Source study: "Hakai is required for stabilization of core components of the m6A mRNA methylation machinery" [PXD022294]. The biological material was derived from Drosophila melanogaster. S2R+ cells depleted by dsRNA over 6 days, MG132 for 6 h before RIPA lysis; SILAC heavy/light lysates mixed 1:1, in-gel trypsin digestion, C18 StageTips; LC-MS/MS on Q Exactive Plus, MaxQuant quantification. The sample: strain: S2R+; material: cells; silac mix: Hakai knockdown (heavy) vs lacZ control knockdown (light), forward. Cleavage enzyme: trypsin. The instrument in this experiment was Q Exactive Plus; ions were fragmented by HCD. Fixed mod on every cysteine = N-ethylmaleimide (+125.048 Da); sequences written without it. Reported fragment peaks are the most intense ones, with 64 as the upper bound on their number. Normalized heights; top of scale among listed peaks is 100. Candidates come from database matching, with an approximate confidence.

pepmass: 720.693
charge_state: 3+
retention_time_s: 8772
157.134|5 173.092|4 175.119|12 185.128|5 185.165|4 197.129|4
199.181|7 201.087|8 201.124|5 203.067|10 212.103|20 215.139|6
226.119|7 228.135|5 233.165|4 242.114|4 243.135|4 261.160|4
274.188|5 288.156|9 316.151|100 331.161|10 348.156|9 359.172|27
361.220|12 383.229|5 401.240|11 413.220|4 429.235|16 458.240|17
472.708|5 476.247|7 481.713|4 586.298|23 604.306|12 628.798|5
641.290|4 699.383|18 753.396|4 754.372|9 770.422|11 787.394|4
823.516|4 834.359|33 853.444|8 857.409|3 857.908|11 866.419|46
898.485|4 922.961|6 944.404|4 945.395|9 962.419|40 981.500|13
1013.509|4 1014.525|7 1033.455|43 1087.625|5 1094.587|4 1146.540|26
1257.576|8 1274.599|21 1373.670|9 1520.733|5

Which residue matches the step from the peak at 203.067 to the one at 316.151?
The match is leucine or isoleucine (L/I): gap 113.084, residue mass 113.084.

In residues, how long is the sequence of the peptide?
19 residues.

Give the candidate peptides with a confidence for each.
- SDLIPNFVQLAQDDQDSVR, probability 99%

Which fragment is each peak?
b3 at 316.15; y15^2+ at 866.42; y9 at 1033.46; y8 at 962.42; y7 at 834.36; int PNF at 359.17; y10 at 1146.54; y5-18 at 586.30; y11 at 1274.60; int PN at 212.10; int PNFVQL at 699.38; y4-18 at 458.24; b4 at 429.24; y1 at 175.12; y5 at 604.31; y3 at 361.22; a4 at 401.24; y15-17^2+ at 857.91; b2 at 203.07; y8-17 at 945.40; y12 at 1373.67; a3 at 288.16; y11-17 at 1257.58; b9 at 1014.53; y4 at 476.25; y16^2+ at 922.96; int LA at 185.13; y11-18^2+ at 628.80; int VQ at 228.14; y13 at 1520.73; y8-18^2+ at 472.71; int LA-28 at 157.13; y2 at 274.19; b7 at 787.39; y8-18 at 944.40; y8^2+ at 481.71; y15-18^2+ at 857.41

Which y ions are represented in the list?
y1, y2, y3, y4, y5, y7, y8, y9, y10, y11, y12, y13, y15 and y16.

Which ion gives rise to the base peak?
The peak at m/z 316.151 is b3: the first 3 residues (SDL), charge 1+.

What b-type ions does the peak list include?
b2, b3, b4, b7 and b9.